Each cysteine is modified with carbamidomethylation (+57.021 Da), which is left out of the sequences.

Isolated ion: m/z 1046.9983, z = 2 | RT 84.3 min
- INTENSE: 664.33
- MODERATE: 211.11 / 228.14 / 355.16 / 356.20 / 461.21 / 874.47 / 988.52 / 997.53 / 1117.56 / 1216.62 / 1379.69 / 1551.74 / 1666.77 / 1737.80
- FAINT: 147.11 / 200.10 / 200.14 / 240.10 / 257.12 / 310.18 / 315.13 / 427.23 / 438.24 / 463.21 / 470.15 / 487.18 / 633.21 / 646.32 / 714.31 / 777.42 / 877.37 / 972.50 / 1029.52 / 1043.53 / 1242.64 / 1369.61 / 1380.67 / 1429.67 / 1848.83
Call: VQQADGDYVENPLPEQYK
Probability correct: 0.99
Modified residues: none
Formula: C92H137N23O33
Mass error: +3.4 ppm
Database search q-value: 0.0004
Source protein: Adenylyl cyclase-associated protein (NEMVEDRAFT_v1g161560, A7RQH5)
Neutral mass: 2091.982 Da
Order not shown by the fragments: V1-Q2, G6-D7, P14-E15
Annotated peaks:
147.11: y1
200.10: internal QA
200.14: a2
211.11: b2-NH3
228.14: b2
257.12: internal QQ
310.18: y2
315.13: internal QAD
355.16: internal PEQ
356.20: b3
427.23: b4
438.24: y3
646.32: y5-H2O
664.33: y5
714.31: b7
777.42: y6
874.47: y7
877.37: b8
988.52: y8
1117.56: y9
1216.62: y10
1379.69: y11
1429.67: b13
1551.74: y13
1666.77: y14
1737.80: y15
1848.83: y16-NH3

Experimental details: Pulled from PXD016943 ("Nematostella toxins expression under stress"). Species of origin: Nematostella vectensis. Experimental condition: material: whole polyps (3 females pooled); strain: North Carolina population; treatment: control (20 °C, normal conditions). The enzyme used for digestion was trypsin. Acquisition details: instrument Q Exactive, fragmentation HCD.